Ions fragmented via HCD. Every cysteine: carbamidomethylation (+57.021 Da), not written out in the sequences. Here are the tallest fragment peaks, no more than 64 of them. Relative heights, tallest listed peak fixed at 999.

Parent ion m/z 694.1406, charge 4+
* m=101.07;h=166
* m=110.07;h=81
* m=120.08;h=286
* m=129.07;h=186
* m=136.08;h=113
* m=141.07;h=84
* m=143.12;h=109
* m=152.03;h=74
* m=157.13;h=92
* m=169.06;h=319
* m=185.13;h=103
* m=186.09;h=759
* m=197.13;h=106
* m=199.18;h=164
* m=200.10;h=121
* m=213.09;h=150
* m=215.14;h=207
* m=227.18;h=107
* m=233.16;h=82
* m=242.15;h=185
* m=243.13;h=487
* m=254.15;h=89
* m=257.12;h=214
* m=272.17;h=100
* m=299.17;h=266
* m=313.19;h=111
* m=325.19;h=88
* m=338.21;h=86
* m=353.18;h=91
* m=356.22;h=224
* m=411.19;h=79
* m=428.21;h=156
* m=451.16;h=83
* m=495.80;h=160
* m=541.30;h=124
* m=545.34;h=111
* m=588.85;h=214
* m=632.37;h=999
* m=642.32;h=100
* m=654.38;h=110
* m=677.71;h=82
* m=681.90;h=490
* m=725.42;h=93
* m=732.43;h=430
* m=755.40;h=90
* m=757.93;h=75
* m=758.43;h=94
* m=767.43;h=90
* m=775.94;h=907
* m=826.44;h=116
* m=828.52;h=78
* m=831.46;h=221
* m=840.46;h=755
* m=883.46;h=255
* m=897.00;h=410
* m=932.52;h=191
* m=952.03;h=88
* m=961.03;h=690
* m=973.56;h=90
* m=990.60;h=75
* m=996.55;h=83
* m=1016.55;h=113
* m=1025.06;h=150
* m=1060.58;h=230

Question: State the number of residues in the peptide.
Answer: 27 residues in total.

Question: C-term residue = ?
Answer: Arginine, written R.

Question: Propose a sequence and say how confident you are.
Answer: GQLELLAQGALESTVSSVGALHALRPR [high]

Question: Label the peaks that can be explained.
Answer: 632.37 y(12)^2, 775.94 y(15)^2, 186.09 b(2), 840.46 y(16)^2, 961.03 y(19)^2, 681.90 y(13)^2, 243.13 LE internal, 732.43 y(14)^2, 897.00 y(17)^2, 169.06 b(2)-17, 299.17 b(3), 1060.58 y(21)^2, 356.22 LEL internal, 831.46 y(16)-18^2, 588.85 y(11)^2, 257.12 AQG internal, 215.14 LE-28 internal, 932.52 y(18)^2, 129.07 GA internal, 242.15 QL internal, 101.07 imm(Q), 199.18 LL-28 internal, 495.80 y(9)^2, 428.21 b(4), 1025.06 y(20)^2, 541.30 b(5), 200.10 AQ internal, 1016.55 y(20)-17^2, 313.19 LAQ internal, 545.34 y(10)^2, 654.38 b(6), 227.18 LL internal, 185.13 LA internal, 272.17 y(2), 725.42 b(7), 157.13 LA-28 internal, 973.56 y(9)-17, 767.43 y(15)-17^2, 952.03 y(19)-18^2, 338.21 LEL-18 internal, 110.07 imm(H), 411.19 b(4)-17, 990.60 y(9)

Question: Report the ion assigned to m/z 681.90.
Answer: The peak at m/z 681.90 comes from y(13)^2, that is, the last 13 residues (VSSVGALHALRPR), charge 2+.

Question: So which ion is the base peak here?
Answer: The peak at m/z 632.37 is the ion y(12)^2, which here means the last 12 residues (SSVGALHALRPR), charge 2+.